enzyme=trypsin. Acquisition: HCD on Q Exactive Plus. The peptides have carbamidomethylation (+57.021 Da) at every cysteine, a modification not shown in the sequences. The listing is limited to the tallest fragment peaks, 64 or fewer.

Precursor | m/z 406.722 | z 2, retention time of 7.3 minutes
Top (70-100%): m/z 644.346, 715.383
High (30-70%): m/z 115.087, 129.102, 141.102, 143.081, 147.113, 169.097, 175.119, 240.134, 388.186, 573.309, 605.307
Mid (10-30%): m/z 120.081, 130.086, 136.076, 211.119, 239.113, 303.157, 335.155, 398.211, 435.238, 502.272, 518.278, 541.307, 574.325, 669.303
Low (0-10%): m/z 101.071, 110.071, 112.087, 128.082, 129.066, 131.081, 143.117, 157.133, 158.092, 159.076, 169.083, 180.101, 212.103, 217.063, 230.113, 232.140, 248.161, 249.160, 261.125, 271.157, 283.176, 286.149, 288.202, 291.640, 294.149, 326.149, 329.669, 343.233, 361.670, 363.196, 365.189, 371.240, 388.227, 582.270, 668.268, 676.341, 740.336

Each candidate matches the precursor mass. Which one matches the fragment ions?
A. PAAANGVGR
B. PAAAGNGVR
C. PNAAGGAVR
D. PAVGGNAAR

A (PAAANGVGR).

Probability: 0.99
Peak labels: 644.346 -> y7 | 715.383 -> y8 | 141.102 -> a2 | 169.097 -> b2 | 115.087 -> internal AA-CO | 573.309 -> y6 | 175.119 -> y1 | 143.081 -> internal AA | 240.134 -> b3 | 502.272 -> y5 | 398.211 -> prec-NH3²⁺ | 232.140 -> y2 | 388.227 -> y4 | 112.087 -> imm. R-NH3 | 158.092 -> y1-NH3